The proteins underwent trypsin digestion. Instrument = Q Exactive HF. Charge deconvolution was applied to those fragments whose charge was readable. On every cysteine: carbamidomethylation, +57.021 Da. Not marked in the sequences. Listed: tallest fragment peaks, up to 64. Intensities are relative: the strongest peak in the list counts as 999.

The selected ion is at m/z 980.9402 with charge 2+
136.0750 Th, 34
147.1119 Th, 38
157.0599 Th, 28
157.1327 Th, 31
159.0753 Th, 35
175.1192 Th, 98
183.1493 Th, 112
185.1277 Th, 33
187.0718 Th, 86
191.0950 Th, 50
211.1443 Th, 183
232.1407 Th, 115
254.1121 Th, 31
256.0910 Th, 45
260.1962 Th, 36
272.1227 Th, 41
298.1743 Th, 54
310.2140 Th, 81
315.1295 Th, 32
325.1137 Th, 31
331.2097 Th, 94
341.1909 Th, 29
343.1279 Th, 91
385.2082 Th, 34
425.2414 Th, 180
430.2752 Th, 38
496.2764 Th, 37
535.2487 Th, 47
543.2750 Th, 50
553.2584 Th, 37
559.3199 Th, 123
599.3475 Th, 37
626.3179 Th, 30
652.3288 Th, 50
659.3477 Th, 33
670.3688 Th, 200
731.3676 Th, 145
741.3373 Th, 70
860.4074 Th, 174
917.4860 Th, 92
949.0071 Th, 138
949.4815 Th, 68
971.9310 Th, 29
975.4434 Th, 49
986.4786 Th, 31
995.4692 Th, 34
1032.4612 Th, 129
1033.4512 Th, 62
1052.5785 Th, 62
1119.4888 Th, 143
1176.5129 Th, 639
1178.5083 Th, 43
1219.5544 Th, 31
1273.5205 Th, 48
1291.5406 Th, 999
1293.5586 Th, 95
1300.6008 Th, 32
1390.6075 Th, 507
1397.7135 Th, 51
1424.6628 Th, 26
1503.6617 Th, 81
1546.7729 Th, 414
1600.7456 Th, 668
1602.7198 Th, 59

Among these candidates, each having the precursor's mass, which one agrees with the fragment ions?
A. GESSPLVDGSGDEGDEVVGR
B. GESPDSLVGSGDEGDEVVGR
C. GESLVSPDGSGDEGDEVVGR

Candidate A. b and y ion matches: 15 for A, 12 for B and 13 for C.

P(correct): 99%
Annotation: y13+ (1291.5406) | y16+ (1600.7456) | y12+ (1176.5129) | y14+ (1390.6075) | int. PL (211.1443) | int. PLVD (425.2414) | y8+ (860.4074) | y7+ (731.3676) | y11+ (1119.4888) | y10+ (1032.4612) | y5+ (559.3199) | y2+ (232.1407) | int. PL-CO (183.1493) | y1+ (175.1192) | y3+ (331.2097) | b4-H2O+ (343.1279) | b2+ (187.0718) | int. PLV (310.2140) | int. SPL (298.1743) | b7-H2O+ (652.3288) | y9+ (975.4434) | y13-H2O+ (1273.5205) | b3-H2O+ (256.0910) | int. SSP (272.1227) | y4+ (430.2752) | b6-H2O+ (553.2584) | a2+ (159.0753) | int. SSPL (385.2082) | int. SSP-H2O (254.1121) | parent-H2O++ (971.9310)